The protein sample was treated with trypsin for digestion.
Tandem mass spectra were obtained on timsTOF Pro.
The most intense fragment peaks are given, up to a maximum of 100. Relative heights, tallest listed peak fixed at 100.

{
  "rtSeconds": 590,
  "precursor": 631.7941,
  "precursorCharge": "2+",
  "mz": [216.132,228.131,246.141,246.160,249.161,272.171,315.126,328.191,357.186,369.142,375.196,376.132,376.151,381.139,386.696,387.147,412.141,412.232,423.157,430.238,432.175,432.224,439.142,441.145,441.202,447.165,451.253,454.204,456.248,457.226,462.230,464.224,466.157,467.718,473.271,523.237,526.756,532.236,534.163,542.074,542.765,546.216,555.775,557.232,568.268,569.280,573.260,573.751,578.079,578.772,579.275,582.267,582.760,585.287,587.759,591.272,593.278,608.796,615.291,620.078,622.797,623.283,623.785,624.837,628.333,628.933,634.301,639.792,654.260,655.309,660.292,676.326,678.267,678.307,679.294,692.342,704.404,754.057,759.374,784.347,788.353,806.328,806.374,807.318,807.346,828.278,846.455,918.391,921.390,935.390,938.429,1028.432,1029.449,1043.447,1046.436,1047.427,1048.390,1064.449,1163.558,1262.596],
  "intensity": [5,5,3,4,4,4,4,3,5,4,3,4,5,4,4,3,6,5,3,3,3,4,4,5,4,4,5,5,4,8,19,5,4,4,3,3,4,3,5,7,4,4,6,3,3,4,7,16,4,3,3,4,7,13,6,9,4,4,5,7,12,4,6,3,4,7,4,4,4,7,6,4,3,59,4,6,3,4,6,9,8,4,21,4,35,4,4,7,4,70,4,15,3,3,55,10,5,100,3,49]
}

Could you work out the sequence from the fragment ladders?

The precursor m/z of 631.7941 at charge 2+ translates to a neutral mass of 1261.574 Da.

The y series goes from the C-terminus, and its starting value is water plus a proton (19.018):
y2 246.160: +227.142 = a gap consistent with A + R, or L/I + N, or Q + V
y3 375.196: +129.036 = E
y4 462.230: +87.034 = S
y5 591.272: +129.042 = E
y6 678.307: +87.035 = S
y7 806.374: +128.067 = Q
y9 1064.449: +258.075 = possibly E + E
How far from the last y ion to MH+? 198.13 = possibly V + V

b series, read from the N-terminus, beginning at a proton (1.007):
b? 328.191: +327.184 = an unread stretch
b? 457.226: +129.035 = E
b? 585.287: +128.061 = Q

Across the two ladders, b 328.191 to the complement of y 1064.449: 129.05 = possibly E

From these steps alone: <gap 198.13><gap 129.05>EQSESE<gap 227.142>.

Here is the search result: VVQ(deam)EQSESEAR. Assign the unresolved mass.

VV accounts for the 198.13 gap (calc. 198.137).
Q(deam) accounts for the 129.05 gap (calc. 129.043).
AR accounts for the 227.142 gap (calc. 227.138).
The peptide's calculated mass is 1261.579 Da.

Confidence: confident, 98%
Identified fragments: 246.16 [y2], 328.19 [b3], 357.19 [y3-H2O], 375.20 [y3], 432.18 [int QSES], 457.23 [b4], 462.23 [y4], 568.27 [b5-NH3], 573.26 [y5-H2O], 573.75 [y10-NH3++], 582.27 [y10++], 585.29 [b5], 591.27 [y5], 622.80 [parent-H2O++], 623.28 [parent-NH3++], 623.79 [parent-NH3++ isotope], 660.29 [y6-H2O], 678.31 [y6], 784.35 [b7-NH3], 788.35 [y7-H2O], 806.37 [y7], 918.39 [y8-NH3], 935.39 [y8], 1046.44 [y9-H2O], 1047.43 [y9-NH3], 1064.45 [y9]